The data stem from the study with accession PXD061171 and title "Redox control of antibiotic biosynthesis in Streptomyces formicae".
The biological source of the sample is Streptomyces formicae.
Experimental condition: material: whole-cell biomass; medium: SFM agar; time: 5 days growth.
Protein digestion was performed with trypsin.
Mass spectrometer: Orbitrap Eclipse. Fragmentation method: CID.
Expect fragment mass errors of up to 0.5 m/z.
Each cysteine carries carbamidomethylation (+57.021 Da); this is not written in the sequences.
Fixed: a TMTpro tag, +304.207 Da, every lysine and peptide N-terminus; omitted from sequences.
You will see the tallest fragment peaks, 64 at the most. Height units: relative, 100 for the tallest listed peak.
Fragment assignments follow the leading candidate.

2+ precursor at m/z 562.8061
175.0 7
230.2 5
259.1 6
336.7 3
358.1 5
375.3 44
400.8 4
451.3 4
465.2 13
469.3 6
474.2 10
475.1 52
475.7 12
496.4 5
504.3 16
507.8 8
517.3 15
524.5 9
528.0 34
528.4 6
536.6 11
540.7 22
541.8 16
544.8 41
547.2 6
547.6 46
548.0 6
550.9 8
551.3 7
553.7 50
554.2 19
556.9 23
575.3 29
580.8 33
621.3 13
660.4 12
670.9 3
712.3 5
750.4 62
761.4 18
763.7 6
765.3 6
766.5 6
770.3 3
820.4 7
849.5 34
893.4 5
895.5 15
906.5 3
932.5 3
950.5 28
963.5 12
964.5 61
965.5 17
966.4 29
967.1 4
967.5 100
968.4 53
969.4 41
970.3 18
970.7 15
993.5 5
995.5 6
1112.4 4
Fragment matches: 175.0 -> y1, 259.1 -> y2-NH3, 358.1 -> y3-NH3, 375.3 -> y3, 465.2 -> b1, 504.3 -> y4, 553.7 -> parent-H2O(2+), 621.3 -> b3, 660.4 -> y6, 750.4 -> b4, 849.5 -> b5, 932.5 -> b6-H2O, 950.5 -> b6
Peptide call: CGVEVTR
Match confidence: 95%
Chemical formula: C40[13C]7H82N12[15N]2O15S; Monoisotopic mass: 1123.5980 Da; Matched intensity: 25%; Backbone bonds with an ion: 5 of 6; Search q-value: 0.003; Precursor neutral mass: 1123.598 Da; Residues whose order the peaks leave open: G2-V3